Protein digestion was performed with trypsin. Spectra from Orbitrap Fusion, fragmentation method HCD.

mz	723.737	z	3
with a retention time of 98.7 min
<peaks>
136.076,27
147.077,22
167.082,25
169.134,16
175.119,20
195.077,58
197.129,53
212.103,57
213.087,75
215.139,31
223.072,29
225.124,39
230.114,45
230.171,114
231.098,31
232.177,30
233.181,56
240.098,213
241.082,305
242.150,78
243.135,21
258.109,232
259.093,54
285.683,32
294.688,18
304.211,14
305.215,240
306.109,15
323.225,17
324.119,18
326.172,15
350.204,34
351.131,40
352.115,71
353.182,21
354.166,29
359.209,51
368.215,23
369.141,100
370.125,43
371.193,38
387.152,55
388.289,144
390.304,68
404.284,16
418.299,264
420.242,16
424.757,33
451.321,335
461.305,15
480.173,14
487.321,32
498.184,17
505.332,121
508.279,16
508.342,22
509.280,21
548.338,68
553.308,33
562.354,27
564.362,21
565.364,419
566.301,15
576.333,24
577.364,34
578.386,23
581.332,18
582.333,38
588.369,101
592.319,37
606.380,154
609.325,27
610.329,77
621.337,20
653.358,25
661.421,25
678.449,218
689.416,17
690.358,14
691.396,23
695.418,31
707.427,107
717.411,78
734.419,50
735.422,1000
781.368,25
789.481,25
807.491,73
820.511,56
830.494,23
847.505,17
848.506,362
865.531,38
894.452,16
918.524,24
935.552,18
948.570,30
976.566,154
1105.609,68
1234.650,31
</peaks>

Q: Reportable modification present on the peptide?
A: Yes. Present: a TMTpro tag on the N-terminus and a TMTpro tag on K13.

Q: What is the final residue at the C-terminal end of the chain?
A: Residue: lysine (K).

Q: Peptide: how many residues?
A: 13 residues long.

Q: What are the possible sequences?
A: (tmtpro)-LSTELQEEQELNK(tmtpro) [confident]

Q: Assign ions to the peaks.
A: {"TE-H2O internal": 213.087, "EL-CO internal": 215.139, "EL-H2O internal": 225.124, "QE-CO internal": 230.114, "TE internal": 231.098, "QE-H2O internal": 240.098, "EE-H2O internal": 241.082, "LQ internal": 242.150, "EL internal": 243.135, "QE internal": 258.109, "EE internal": 259.093, "tag ion": 305.215, "ELQ-H2O internal": 353.182, "QEE-H2O internal": 369.141, "ELQ internal": 371.193, "QEE internal": 387.152, "a1": 390.304, "b1": 418.299, "y1": 451.321, "b2-H2O": 487.321, "b2": 505.332, "y2-NH3": 548.338, "y2": 565.364, "a3": 578.386, "b3-H2O": 588.369, "b3": 606.380, "y3-NH3": 661.421, "y3": 678.449, "a4": 707.427, "b4-H2O": 717.411, "b4": 735.422, "y4-H2O": 789.481, "y4": 807.491, "a5": 820.511, "b5-H2O": 830.494, "b5": 848.506, "y5-NH3": 918.524, "y5": 935.552, "a6": 948.570, "b6": 976.566, "b7": 1105.609, "b8": 1234.650}

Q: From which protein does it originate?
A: BRCA1-associated protein (Brap, A6J1D1), residues 482 to 494.

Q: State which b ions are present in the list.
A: b1, b2, b3, b4, b5, b6, b7 and b8.

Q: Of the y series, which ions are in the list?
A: y1, y2, y3, y4 and y5.

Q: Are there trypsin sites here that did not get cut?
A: Missed sites: 0.